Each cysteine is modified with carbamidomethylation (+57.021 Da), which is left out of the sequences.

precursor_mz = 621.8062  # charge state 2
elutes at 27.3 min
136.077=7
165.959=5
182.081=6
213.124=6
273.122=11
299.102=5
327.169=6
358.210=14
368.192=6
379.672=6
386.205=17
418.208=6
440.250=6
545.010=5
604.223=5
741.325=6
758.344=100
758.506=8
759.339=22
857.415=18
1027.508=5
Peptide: SGAGLVPQDENR
Est. probability: 90%
Modifications: none
Chemical formula: C50H83N17O20
Calculated mass: 1241.6000 Da
Precursor error: -1.8 ppm
Source protein: DNA, SC011 (AO090011000362, Q2U0N8)
Position in protein: 926-937
Protein's organism: Aspergillus oryzae
Residues the ladder does not order: S1-A3, P7-D9, E10-R12
Peaks accounted for:
ion	m/z
y6	758.344
y7	857.415
b5	386.205
a5	358.210
b4	273.122
y6-NH3	741.325
y6^2+	379.672
y3	418.208
b5-H2O	368.192
y9	1027.508

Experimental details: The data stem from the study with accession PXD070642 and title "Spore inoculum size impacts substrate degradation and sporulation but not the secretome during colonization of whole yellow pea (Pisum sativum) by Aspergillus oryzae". Organisms in this study: Lathyrus oleraceus and Aspergillus oryzae RIB40. The study asks how spore inoculum size affects solid-state fermentation of whole yellow pea by Aspergillus oryzae, grown for 7 days. Aqueous extracts of colonized peas from different inoculum sizes were compared by secretome proteomics, alongside enzyme assays, colonization, biomass loss and sporulation. The sample: material: aqueous extract of colonized pea; time: 7 days; medium: whole yellow pea (solid-state fermentation). The digestion used trypsin. The peptides were measured on Orbitrap Exploris 480.